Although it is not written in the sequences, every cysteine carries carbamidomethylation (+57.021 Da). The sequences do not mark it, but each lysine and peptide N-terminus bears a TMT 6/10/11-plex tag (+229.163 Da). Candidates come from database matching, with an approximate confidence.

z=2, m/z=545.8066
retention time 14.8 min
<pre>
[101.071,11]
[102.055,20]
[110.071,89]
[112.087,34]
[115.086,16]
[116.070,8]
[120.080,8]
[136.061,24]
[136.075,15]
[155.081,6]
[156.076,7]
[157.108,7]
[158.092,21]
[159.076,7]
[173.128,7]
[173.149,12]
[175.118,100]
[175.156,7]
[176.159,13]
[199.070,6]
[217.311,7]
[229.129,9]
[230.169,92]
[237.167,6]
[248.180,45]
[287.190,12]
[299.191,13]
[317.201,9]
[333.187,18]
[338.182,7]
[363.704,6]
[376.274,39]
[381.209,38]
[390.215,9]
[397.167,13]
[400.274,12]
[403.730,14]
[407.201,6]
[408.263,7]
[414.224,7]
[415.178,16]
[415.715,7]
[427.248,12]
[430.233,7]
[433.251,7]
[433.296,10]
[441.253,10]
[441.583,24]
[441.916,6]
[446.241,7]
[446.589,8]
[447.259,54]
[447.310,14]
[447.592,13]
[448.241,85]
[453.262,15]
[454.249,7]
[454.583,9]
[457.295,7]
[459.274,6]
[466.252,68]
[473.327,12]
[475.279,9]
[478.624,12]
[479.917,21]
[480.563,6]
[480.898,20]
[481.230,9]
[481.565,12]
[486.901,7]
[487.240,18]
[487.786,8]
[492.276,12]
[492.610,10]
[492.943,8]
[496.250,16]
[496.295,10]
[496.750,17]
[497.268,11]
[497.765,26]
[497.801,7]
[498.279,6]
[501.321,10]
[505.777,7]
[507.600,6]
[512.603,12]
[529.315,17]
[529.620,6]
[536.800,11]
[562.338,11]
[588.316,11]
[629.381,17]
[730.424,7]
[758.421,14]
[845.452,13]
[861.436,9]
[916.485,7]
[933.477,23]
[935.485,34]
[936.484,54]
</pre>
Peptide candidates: {"GLTQESAR": 0.90}
Precursor mass error: +0.5 ppm | Explained intensity: 25% | Bonds covered: 7 of 7 | Source protein: Protein transport protein Sec16B isoform X1 (sec16b, A0A8N7TCU0) | Protein positions: 141-148
Fragment annotation: 101.071 Q immonium | 102.055 E immonium | 112.087 R-NH3 immonium | 157.108 y1-H2O | 158.092 y1-NH3 | 175.118 y1 | 229.129 y2-NH3 | 230.169 whole tag | 287.190 b1 | 333.187 y3 | 400.274 b2 | 473.327 a3 | 501.321 b3 | 536.800 precursor-H2O(2+) | 629.381 b4 | 730.424 a5 | 758.421 b5 | 845.452 b6 | 916.485 b7

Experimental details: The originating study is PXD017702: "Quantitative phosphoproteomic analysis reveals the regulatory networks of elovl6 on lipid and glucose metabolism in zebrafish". Material from Danio rerio was analysed. The study asks how loss of the fatty acid elongase elovl6 rewires lipid and glucose metabolism in zebrafish liver. Livers of wild-type and elovl6 knockout fish (three fish pooled per sample, three samples per genotype) were analysed by transcriptomics, TMT proteomics and TMT phosphoproteomics. These runs are high-pH fractions of one TMT-labelled, phosphopeptide-enriched pool holding both genotypes. Experimental condition: material: liver; extract: IMAC phosphopeptide enrichment; tmt mix: wild type and elovl6 knockout livers. The peptides result from digestion with trypsin. Which instrument and fragmentation? Q Exactive Plus and HCD.